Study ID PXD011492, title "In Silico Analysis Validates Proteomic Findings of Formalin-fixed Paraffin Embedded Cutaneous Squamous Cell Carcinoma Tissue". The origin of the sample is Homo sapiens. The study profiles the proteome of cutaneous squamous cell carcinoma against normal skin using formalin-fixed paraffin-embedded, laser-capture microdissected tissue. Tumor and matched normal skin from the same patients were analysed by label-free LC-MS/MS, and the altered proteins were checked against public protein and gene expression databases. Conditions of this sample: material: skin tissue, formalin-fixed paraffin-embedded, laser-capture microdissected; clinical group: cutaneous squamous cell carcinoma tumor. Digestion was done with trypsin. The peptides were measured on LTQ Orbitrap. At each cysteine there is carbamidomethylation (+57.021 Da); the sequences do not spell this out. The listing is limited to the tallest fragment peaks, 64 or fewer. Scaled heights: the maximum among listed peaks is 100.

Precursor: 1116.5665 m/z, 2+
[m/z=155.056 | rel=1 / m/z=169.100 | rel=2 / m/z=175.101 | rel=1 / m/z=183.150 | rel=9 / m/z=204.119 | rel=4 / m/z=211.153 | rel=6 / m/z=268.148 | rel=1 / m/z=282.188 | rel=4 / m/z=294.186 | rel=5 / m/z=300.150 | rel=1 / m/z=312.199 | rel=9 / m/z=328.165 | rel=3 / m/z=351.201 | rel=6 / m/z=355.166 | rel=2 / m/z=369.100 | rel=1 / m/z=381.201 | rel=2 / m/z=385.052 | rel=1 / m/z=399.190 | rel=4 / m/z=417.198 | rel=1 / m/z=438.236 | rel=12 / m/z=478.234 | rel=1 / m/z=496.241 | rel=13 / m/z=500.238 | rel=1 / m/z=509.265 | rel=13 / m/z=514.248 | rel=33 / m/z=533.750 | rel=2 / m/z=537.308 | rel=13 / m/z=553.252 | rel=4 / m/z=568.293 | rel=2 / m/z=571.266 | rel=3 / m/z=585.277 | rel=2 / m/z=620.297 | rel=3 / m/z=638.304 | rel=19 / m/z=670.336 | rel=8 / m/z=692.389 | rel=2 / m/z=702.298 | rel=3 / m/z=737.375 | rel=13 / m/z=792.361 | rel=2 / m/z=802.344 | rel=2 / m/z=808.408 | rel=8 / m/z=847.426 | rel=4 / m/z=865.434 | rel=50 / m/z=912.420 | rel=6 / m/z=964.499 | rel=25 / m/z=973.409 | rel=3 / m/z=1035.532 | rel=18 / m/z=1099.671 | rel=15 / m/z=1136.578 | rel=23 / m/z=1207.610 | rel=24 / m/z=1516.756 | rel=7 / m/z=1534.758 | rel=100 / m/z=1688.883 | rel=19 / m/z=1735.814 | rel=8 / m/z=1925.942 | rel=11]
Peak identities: -
Top candidate: none found
Observed mass: 2231.118 Da